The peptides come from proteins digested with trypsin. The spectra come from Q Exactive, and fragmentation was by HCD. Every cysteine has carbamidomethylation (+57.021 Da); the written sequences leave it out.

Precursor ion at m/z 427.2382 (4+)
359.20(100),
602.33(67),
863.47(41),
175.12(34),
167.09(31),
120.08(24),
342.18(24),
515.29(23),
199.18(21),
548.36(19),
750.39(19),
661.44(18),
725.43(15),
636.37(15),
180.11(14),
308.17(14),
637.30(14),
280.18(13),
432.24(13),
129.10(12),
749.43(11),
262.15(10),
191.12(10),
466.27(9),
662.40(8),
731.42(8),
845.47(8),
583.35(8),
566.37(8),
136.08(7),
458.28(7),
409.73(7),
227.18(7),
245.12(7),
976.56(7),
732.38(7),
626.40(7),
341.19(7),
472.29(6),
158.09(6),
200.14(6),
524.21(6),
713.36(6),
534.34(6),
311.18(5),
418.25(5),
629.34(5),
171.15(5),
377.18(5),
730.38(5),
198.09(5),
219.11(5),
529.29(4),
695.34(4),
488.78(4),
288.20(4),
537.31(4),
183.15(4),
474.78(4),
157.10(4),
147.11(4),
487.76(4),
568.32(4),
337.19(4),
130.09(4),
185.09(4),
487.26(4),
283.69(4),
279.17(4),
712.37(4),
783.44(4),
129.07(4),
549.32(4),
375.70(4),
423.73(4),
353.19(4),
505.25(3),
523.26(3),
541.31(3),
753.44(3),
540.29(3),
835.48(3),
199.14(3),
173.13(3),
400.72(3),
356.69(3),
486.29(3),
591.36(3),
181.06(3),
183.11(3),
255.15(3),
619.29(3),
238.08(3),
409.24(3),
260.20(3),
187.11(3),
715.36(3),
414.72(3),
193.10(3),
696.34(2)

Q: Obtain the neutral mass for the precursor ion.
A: 1704.924 Da, calculated as (m/z − 1.00728) × 4.

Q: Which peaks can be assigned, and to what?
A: y1+ at 175.12, y2+ at 288.20, y5+ at 602.33, y6+ at 730.38, b2+ at 157.10, b5+ at 524.21, b6+ at 637.30, b7+ at 750.39, b7++ at 375.70, b8+ at 863.47, b8++ at 432.24, b9+ at 976.56, b9++ at 488.78, y1-NH3+ at 158.09, y6-H2O+ at 712.37, y6-NH3+ at 713.36, y6-H2O++ at 356.69, y10-NH3++ at 583.35, b6-H2O+ at 619.29, b7-H2O+ at 732.38, b8-H2O+ at 845.47, a2+ at 129.10, a8+ at 835.48

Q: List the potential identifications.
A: VGDDHLLLLQGEQLR
Confidence: strong

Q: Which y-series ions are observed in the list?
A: y1, y2, y5 and y6.

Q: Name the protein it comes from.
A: Kallikrein-10 (KLK10, O43240), residues 96 to 110.

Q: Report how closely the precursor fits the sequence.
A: The expected m/z is 427.2362, making the error +4.6 ppm.

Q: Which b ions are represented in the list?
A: b2, b5, b6, b7, b8 and b9.